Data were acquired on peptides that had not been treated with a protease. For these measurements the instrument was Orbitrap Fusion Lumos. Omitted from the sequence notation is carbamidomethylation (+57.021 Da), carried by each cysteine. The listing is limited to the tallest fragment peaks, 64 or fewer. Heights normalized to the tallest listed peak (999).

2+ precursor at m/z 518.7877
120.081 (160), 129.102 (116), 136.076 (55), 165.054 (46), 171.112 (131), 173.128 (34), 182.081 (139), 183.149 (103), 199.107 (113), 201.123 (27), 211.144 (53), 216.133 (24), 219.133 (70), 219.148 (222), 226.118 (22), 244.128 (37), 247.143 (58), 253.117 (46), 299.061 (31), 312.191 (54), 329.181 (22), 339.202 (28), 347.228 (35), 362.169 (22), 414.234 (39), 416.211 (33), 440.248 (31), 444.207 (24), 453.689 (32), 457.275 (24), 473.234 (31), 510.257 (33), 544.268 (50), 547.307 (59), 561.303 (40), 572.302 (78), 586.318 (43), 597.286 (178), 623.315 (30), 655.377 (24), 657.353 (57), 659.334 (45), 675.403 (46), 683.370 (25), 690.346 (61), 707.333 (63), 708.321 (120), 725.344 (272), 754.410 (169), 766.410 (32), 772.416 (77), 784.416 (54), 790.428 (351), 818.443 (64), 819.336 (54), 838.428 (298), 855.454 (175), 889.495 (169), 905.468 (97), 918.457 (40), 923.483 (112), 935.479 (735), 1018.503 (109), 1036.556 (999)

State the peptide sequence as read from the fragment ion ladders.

The 2+ precursor ion, m/z 518.7877, has neutral mass 1035.561 Da.

y series, C-terminal residue first, counted from water plus a proton (19.018):
y2 219.133: +200.115 = perhaps L/I + S, or T + V (order unknown)
y3 347.228: +128.095 = K
y5 547.307: +200.079 = perhaps A + E (order unknown)
y6 675.403: +128.096 = K
y7 790.428: +115.025 = D
y8 889.495: +99.067 = V
Last y ion to whole peptide (MH+): 147.07 = F

Reading from the N-terminal end, the b series starts at a proton (1.007):
b2 247.143: +246.136 = perhaps F + V (order unknown)
b3 362.169: +115.026 = D
b5 561.303: +199.134 = perhaps A + K (order unknown)
b6 690.346: +129.043 = E
b7 818.443: +128.097 = K
b8 905.468: +87.025 = S
Going from the last b ion to the whole peptide (MH+ minus water): 113.09 = L/I

Given the precursor mass, the b ion at 561.303 and the y ion at 547.307 break bonds that are 71.03 apart: A

The matched peptide reads FVDKAEKSL and has a calculated mass of 1035.560 Da. Telling L from I takes more than these masses.

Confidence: 99%
Annotated peaks:
219.133: y2
347.228: y3
547.307: y5
675.403: y6
790.428: y7
889.495: y8
247.143: b2
362.169: b3
561.303: b5
690.346: b6
818.443: b7
905.468: b8
201.123: y2-H2O
772.416: y7-H2O
473.234: b4-NH3
544.268: b5-NH3
219.148: a2
329.181: KAE internal
414.234: VDKA internal
416.211: AEKS internal
444.207: DKAE internal
457.275: KAEK internal
120.081: immonium F